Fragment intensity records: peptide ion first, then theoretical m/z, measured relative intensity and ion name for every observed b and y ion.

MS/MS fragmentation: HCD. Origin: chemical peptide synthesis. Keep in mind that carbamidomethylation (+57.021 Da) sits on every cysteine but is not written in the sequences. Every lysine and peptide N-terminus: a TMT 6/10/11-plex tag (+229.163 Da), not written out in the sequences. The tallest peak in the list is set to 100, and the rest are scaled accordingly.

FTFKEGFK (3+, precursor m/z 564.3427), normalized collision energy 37
- [376.28,97] [y1+]
- [377.24,81] [b1+]
- [478.29,48] [b2+]
- [491.81,37] [b4++]
- [523.34,18] [y2+]
- [533.84,33] [y5++]
- [556.33,38] [b5++]
- [580.37,100] [y3+]
- [584.84,16] [b6++]
- [607.37,37] [y6++]
- [625.35,27] [b3+]
- [657.89,70] [y7++]
- [709.41,52] [y4+]

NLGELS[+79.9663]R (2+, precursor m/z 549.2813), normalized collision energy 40
- [175.12,91] [y1+]
- [344.21,72] [b1+]
- [457.30,36] [b2+]
- [514.32,52] [b3+]
- [643.36,100] [b4+]
- [756.45,5] [b5+]

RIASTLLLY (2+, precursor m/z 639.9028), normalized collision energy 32
- [182.08,7] [y1+]
- [295.17,13] [y2+]
- [329.22,1] [b4++]
- [379.74,7] [b5++]
- [386.27,1] [b1+]
- [436.28,39] [b6++]
- [492.82,100] [b7++]
- [549.37,52] [b8++]
- [657.42,1] [b4+]
- [758.47,6] [b5+]
- [871.56,33] [b6+]
- [984.64,54] [b7+]
- [1097.72,8] [b8+]